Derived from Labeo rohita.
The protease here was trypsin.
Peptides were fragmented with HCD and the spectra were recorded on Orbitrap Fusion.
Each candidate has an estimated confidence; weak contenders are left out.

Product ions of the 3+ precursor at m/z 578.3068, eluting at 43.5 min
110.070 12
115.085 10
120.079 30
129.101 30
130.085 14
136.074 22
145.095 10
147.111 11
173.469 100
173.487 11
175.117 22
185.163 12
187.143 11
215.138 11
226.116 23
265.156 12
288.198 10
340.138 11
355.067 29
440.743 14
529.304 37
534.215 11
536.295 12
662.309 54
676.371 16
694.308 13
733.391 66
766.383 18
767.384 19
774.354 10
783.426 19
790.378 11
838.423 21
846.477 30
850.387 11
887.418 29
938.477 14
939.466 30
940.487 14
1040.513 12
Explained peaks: 120.08 is imm(F); 129.10 is y1-H2O; 130.09 is y1-NH3; 136.07 is imm(Y); 147.11 is y1; 226.12 is internal PQ; 265.16 is y4++; 529.30 is y4; 534.22 is internal PSAYD; 536.30 is y9++; 662.31 is b6; 676.37 is y5; 733.39 is y6; 846.48 is y7; 887.42 is b8
Suggested sequence: KPSAYDPQLGFPERK [0.90]
PTMs: none
Matched intensity: 46%
Cleavages seen: 6 of 14
Measured neutral mass: 1731.899 Da